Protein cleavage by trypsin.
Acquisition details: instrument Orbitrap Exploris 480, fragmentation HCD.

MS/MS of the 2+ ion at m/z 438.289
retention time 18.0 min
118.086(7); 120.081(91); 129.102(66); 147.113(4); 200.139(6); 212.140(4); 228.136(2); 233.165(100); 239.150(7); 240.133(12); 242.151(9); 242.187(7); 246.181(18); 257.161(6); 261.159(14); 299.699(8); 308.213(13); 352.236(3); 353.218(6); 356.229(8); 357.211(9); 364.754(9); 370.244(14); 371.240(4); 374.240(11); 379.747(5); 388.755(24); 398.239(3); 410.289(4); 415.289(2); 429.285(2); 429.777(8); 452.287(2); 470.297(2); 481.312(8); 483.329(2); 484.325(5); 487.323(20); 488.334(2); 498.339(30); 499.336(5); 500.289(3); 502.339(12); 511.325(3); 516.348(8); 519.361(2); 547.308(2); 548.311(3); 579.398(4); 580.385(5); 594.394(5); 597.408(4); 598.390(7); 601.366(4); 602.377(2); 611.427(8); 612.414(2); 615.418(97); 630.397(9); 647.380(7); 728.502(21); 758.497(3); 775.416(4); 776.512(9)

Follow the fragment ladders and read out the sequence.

The precursor is at m/z 438.289, its charge is 2+, and its neutral mass is 874.563 Da.

In the y series, reading runs from the C-terminus and begins at water plus a proton (19.018):
y1 118.086: +99.068 = V
y2 246.181: +128.095 = K
y3 374.240: +128.059 = Q
y4 487.323: +113.083 = L/I
y5 615.418: +128.095 = K
y6 728.502: +113.084 = L/I
Interval from the last y ion to the full peptide (MH+): 147.07 = F

Take a proton (1.007) as the start and read the b series from the N-terminus:
b2 261.159: +260.152 = possibly F + L/I (order not shown)
b4 502.339: +241.180 = possibly K + L/I (order not shown)
b5 630.397: +128.058 = Q
b6 758.497: +128.100 = K
Beyond the last b ion, up to the whole peptide (MH+, less water): 99.06 = V

The matched peptide reads FIKLQKV and has a calculated mass of 874.564 Da. These steps cannot tell L from I.

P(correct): 99%
Explained peaks: y1 = 118.09, immonium F = 120.08, a2 = 233.17, int LQ = 242.15, int IK = 242.19, y2 = 246.18, int QK = 257.16, b2 = 261.16, y5-NH3++ = 299.70, y5++ = 308.21, y3-H2O = 356.23, y3-NH3 = 357.21, y6++ = 364.75, int KLQ = 370.24, b3-H2O = 371.24, y3 = 374.24, b6++ = 379.75, prec-H2O++ = 429.29, prec-NH3++ = 429.78, y4-NH3 = 470.30, int IKLQ = 483.33, b4-H2O = 484.33, y4 = 487.32, int KLQK = 498.34, b4 = 502.34, y5-NH3 = 598.39, y5 = 615.42, b5 = 630.40, y6 = 728.50, b6 = 758.50